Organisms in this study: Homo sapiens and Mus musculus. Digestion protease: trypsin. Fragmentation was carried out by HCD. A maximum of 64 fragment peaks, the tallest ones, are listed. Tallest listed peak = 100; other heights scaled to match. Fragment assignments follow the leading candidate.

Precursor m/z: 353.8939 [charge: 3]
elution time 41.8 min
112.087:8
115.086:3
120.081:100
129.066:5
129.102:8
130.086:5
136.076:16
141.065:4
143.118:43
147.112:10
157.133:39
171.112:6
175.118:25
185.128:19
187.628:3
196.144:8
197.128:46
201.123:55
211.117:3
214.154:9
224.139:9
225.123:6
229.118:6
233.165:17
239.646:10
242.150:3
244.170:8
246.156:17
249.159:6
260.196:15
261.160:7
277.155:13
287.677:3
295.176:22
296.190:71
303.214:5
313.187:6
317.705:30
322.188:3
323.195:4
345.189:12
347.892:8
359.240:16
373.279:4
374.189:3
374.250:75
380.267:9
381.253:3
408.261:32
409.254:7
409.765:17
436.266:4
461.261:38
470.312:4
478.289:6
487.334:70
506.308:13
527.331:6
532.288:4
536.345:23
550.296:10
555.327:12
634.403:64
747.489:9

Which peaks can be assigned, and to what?
- y1, 147.112
- y2, 303.214
- y3, 374.250
- y3(2+), 187.628
- y4, 487.334
- y4(2+), 244.170
- y5, 634.403
- y5(2+), 317.705
- y6, 747.489
- y7(2+), 409.765
- b2, 242.150
- b3, 313.187
- y1-H2O, 129.102
- y1-NH3, 130.086
- y4-NH3, 470.312
- b2-H2O, 224.139
- b2-NH3, 225.123
- b3-H2O, 295.176
- b4-H2O, 408.261
- b5-H2O, 555.327
- a2, 214.154
- precursor-H2O(3+), 347.892
- internal LA-CO, 157.133
- internal LA, 185.128
- internal LF-CO, 233.165
- internal LF, 261.160
- immonium R-NH3, 112.087
- immonium F, 120.081

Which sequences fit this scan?
QLALFLARK
Match probability: 99%

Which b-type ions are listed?
b2 and b3.

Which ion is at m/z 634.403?
The peak at m/z 634.403 comes from y5, that is, the last 5 residues (FLARK), charge 1+.

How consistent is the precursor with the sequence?
The expected m/z is 353.8940, making the error -0.2 ppm.

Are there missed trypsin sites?
missed=1; after R8.